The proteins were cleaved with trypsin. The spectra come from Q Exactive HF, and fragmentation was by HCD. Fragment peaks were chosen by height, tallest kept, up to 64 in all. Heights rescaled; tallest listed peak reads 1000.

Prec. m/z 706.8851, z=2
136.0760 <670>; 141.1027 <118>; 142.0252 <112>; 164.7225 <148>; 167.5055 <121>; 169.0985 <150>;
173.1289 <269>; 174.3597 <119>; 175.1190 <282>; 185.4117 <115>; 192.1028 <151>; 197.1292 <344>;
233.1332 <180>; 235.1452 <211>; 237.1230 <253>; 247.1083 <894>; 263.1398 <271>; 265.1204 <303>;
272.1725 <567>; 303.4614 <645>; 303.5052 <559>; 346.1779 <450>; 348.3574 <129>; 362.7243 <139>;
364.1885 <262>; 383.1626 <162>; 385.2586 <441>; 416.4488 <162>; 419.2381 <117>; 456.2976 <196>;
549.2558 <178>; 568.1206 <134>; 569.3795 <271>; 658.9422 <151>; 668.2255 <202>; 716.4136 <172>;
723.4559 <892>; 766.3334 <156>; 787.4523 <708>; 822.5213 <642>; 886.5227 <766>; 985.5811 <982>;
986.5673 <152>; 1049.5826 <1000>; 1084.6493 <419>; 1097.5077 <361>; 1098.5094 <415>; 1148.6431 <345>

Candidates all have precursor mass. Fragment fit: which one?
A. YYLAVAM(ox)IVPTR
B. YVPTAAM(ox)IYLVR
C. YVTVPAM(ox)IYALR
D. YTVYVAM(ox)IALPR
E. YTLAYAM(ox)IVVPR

D.

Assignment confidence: very high
Fragment annotation: 136.08 is imm. Y; 175.12 is y1; 235.15 is VY-CO internal; 237.12 is a2; 247.11 is b2-H2O; 263.14 is VY internal; 265.12 is b2; 272.17 is y2; 346.18 is b3-H2O; 364.19 is b3; 385.26 is y3; 456.30 is y4; 569.38 is y5; 716.41 is y6; 723.46 is y7-CH4SO; 787.45 is y7; 822.52 is y8-CH4SO; 886.52 is y8; 985.58 is y9-CH4SO; 1049.58 is y9; 1084.65 is y10-CH4SO; 1148.64 is y10